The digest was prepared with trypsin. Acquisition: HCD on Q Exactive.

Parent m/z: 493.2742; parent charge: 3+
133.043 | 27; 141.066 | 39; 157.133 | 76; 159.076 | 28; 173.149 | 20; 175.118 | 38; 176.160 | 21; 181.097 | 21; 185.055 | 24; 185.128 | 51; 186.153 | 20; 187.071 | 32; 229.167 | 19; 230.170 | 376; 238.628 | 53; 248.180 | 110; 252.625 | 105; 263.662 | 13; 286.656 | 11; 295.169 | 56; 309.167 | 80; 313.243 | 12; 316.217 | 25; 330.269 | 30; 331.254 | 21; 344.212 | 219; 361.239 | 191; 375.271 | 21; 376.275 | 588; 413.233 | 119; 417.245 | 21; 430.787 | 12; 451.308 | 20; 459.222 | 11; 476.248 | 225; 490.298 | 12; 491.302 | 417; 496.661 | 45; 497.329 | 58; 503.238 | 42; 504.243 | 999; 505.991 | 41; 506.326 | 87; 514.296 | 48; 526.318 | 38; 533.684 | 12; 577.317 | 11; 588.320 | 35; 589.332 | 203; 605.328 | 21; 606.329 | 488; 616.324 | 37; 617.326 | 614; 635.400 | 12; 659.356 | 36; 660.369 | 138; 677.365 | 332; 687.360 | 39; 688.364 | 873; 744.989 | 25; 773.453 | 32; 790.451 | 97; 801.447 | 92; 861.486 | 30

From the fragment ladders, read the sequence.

The precursor at m/z 493.2742 with charge 3+ has a neutral mass of 1476.801 Da.

In the y series, reading runs from the C-terminus and begins at water plus a proton (19.018):
y1 376.275: +357.257 = K(+229.16)
y2 491.302: +115.027 = D
y3 606.329: +115.027 = D
y4 677.365: +71.036 = A
y5 790.451: +113.086 = L/I
y6 861.486: +71.035 = A
Interval from the last y ion to the full peptide (MH+): 616.32 = a stretch of undetermined residues

b series, N-terminal end first, starting from the mass of a proton (1.007):
b1 344.212: +343.205 = N with the terminal +229.16
b2 504.243: +160.031 = C(+57.02)
b3 617.326: +113.083 = L/I
b4 688.364: +71.038 = A
b5 801.447: +113.083 = L/I

The spectrum matches [+229.1629]-NC[+57.0215]LALADDK[+229.1629], whose calculated mass is 1476.801 Da. The mass differences alone cannot distinguish L from I.

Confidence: very high, 99%
Peak labels:
immonium C(cam)	133.043
internal-LA-28	157.133
internal-AD-28	159.076
internal-LA	185.128
internal-AD	187.071
tag ion	230.170
a(1)	316.217
b(1)	344.212
y(1)	376.275
a(2)	476.248
y(2)	491.302
b(2)	504.243
y(3)-18	588.320
a(3)	589.332
y(3)	606.329
b(3)	617.326
y(4)-18	659.356
a(4)	660.369
y(4)	677.365
b(4)	688.364
a(5)	773.453
y(5)	790.451
b(5)	801.447
y(6)	861.486